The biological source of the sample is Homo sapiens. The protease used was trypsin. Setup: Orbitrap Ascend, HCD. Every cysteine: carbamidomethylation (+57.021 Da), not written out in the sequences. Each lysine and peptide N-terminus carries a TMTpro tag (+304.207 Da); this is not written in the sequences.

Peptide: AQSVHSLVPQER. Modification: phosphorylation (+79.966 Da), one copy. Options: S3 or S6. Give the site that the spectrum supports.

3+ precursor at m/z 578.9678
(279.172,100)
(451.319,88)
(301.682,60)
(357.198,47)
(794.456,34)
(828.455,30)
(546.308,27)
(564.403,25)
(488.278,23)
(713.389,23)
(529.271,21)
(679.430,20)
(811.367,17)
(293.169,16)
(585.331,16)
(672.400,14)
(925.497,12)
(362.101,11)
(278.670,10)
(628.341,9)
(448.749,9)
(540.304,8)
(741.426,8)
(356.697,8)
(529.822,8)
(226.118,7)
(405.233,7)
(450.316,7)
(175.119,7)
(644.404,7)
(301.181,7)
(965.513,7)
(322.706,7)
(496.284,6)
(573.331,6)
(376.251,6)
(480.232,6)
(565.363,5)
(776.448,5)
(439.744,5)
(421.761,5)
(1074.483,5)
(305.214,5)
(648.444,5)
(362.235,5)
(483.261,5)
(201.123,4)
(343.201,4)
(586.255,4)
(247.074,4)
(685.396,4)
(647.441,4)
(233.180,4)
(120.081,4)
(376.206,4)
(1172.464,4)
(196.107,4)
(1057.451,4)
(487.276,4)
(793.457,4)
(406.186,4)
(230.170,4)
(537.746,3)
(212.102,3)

Looking at y8^2 at 483.261, y7 at 828.455 and y8 at 965.513, the match is with S3, not with S6. Site = S3; peptide = AQS(+79.97)VHSLVPQER.

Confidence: very strong, 99%
Annotation:
y1	175.119
cleaved tag	305.214
b1	376.251
b5-H3PO4^2	405.233
b6-H3PO4^2	448.749
y8^2	483.261
y4	529.271
precursor-H3PO4^3	546.308
b3-H3PO4	573.331
y5	628.341
b4-H3PO4	672.400
y6	741.426
y7	828.455
y8	965.513